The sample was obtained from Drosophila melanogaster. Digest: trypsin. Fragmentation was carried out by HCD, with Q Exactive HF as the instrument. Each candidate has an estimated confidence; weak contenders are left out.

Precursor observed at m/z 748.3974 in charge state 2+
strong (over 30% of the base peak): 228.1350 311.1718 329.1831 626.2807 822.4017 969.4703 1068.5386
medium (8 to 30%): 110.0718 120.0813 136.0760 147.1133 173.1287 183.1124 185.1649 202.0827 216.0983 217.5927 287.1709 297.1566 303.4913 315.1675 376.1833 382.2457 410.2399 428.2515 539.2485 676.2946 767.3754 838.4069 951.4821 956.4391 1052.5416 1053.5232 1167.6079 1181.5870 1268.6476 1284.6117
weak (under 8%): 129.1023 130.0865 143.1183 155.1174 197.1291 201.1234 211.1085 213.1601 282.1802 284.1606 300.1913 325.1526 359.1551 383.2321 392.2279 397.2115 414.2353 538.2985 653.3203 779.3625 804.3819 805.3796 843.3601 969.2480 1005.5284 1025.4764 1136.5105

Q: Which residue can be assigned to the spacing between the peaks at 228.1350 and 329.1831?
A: The residue matching the gap of 101.0481 is threonine (T), residue mass 101.0477.

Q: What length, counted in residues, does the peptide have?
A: Residues: 13.

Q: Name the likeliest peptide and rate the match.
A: {"LNTVVFPVSYNDK": "very high, 99%"}

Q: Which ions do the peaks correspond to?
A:
147.1133  y1+
376.1833  y3+
539.2485  y4+
626.2807  y5+
822.4017  y7+
969.4703  y8+
1068.5386  y9+
1167.6079  y10+
1268.6476  y11+
228.1350  b2+
329.1831  b3+
428.2515  b4+
129.1023  y1-H2O+
130.0865  y1-NH3+
359.1551  y3-NH3+
805.3796  y7-NH3+
211.1085  b2-NH3+
311.1718  b3-H2O+
410.2399  b4-H2O+
173.1287  internal-TV-CO
183.1124  internal-TV-H2O
197.1291  internal-PV
201.1234  internal-TV
216.0983  internal-NT
282.1802  internal-TVV-H2O
284.1606  internal-PVS
300.1913  internal-TVV
414.2353  internal-NTVV
676.2946  internal-PVSYND
120.0813  Imm-F
136.0760  Imm-Y
Another precursor seems to contribute: SGGIETLANDYSLR/2 at m/z 748.37, with b3+ 202.0827, b4+ 315.1675, y4+ 538.2985, y6+ 767.3754, y7+ 838.4069, y9+ 1052.5416, y10+ 1181.5870